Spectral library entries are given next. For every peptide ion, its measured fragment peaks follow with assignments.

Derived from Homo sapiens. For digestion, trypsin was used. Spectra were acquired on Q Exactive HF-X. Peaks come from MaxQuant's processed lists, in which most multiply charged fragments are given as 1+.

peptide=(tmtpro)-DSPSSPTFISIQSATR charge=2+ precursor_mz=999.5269
1. 120.081 [45] Imm-F
2. 175.119 [134] y1
3. 230.170 [106]
4. 305.214 [75] tag ion
5. 348.256 [115]
6. 420.242 [440] b1
7. 434.236 [45] y4
8. 451.320 [71]
9. 473.305 [76]
10. 479.279 [73] a2
11. 507.274 [193] b2
12. 552.368 [76]
13. 562.295 [46] y5
14. 691.359 [77] b4
15. 750.396 [51] a5
16. 760.381 [52] b5-H2O
17. 762.411 [104] y7
18. 778.391 [150] b5
19. 875.495 [63] y8
20. 899.581 [514]
21. 958.479 [59] b7-H2O
22. 976.492 [47] b7
23. 1022.563 [63] y9
24. 1105.548 [52] b8-H2O
25. 1220.664 [267] y11
26. 1236.645 [54] b9
27. 1307.695 [91] y12
28. 1394.728 [62] y13
29. 1491.781 [321] y14
30. 1548.804 [46]
31. 1560.801 [74] y15-H2O
32. 1578.812 [657] y15
33. 1768.884 [50]
34. 1796.895 [68]
35. 1818.891 [118]
36. 1824.909 [183]
37. 1836.910 [619]
38. 1841.926 [849]
39. 1980.034 [116]
40. 1998.046 [999] p
Conf.: 0.99

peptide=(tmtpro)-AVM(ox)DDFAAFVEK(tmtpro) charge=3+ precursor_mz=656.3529
1. 120.081 [956] Imm-F
2. 191.118 [48] FA-CO internal
3. 219.113 [49] FA internal
4. 219.149 [84] FV-CO internal
5. 230.170 [46]
6. 231.061 [23] DD internal
7. 247.144 [19] FV internal
8. 263.070 [43] M(ox)D internal
9. 305.214 [39] tag ion
10. 332.124 [32]
11. 376.252 [123] b1
12. 378.097 [87] M(ox)DD internal
13. 447.326 [21] a2
14. 451.320 [249] y1
15. 475.320 [317] b2
16. 477.165 [24] VM(ox)DD internal
17. 562.353 [71] y2-H2O
18. 580.363 [414] y2
19. 622.356 [377] b3
20. 673.385 [35] b4-CH4SO
21. 679.432 [198] y3
22. 737.383 [114] b4
23. 788.412 [196] b5-CH4SO
24. 806.405 [23]
25. 824.415 [19] a5
26. 826.501 [85] y4
27. 834.399 [19] b5-H2O
28. 852.410 [999] b5
29. 889.475 [25]
30. 897.538 [36] y5
31. 935.480 [29] b6-CH4SO
32. 953.472 [54]
33. 971.483 [47] a6
34. 981.467 [22] b6-H2O
35. 999.478 [180] b6
36. 1052.505 [19] b7-H2O
37. 1070.516 [119] b7
38. 1077.555 [40] b8-CH4SO
39. 1141.553 [75] b8
40. 3016.534 [46]
Conf.: 0.99

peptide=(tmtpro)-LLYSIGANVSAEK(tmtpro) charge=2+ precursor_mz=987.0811
1. 120.081 [89]
2. 175.119 [999]
3. 230.171 [290]
4. 233.180 [109]
5. 288.204 [100]
6. 305.214 [389] tag ion
7. 361.199 [389]
8. 376.162 [83]
9. 376.252 [89]
10. 377.194 [98]
11. 388.288 [92]
12. 390.304 [230] a1
13. 393.189 [349]
14. 418.299 [679] b1
15. 451.321 [518] y1
16. 531.384 [537] b2
17. 548.301 [345]
18. 580.364 [179] y2
19. 651.402 [174] y3
20. 661.384 [173]
21. 666.453 [103] a3
22. 694.448 [354] b3
23. 738.434 [319] y4
24. 763.469 [135] b4-H2O
25. 781.480 [361] b4
26. 792.428 [127]
27. 837.503 [107] y5
28. 866.569 [71] a5
29. 876.554 [116] b5-H2O
30. 877.436 [123]
31. 894.565 [128] b5
32. 951.588 [107] b6
33. 976.506 [89]
34. 1022.622 [90] b7
35. 1079.605 [289] y8
36. 1136.665 [179] b8
37. 1235.732 [98] b9
38. 1279.722 [110] y10
39. 1812.024 [223]
40. 1817.037 [319]
Conf.: 0.99